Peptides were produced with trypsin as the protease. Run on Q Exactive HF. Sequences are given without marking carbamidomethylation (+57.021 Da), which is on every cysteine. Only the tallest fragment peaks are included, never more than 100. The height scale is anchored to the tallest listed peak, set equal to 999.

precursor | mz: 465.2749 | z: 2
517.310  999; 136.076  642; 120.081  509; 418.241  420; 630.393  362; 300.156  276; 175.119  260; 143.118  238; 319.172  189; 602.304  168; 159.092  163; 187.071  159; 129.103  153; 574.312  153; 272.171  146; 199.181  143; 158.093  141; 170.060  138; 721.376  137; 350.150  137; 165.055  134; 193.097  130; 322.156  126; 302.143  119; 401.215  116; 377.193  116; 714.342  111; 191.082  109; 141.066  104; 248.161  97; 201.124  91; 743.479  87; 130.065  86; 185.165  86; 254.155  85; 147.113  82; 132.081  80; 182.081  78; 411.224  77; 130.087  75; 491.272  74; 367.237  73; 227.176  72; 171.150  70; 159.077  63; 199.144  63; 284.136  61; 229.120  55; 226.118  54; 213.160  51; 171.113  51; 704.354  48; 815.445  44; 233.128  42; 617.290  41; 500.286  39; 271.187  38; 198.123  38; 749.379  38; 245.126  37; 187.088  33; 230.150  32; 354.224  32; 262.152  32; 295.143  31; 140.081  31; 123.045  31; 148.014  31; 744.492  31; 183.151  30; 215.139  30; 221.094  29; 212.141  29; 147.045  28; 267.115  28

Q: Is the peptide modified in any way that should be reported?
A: Nope.

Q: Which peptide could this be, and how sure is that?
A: ADLIVVGSR, probability 99%

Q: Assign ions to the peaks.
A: 517.310 = y5+; 418.241 = y4+; 630.393 = y6+; 300.156 = b3+; 175.119 = y1+; 319.172 = y3+; 187.071 = b2+; 158.093 = y1-NH3+; 302.143 = y3-NH3+; 401.215 = y4-NH3+; 743.479 = y7+; 159.077 = a2+; 500.286 = y5-NH3+; 245.126 = y2-NH3+; 262.152 = y2+

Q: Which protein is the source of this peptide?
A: Universal stress protein (uspG1, B4EX84, Proteus mirabilis), residues 109 to 117.

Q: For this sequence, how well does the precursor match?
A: The error is +1.1 ppm, given a calculated m/z of 465.2744.

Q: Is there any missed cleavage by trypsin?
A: Missed sites: 0.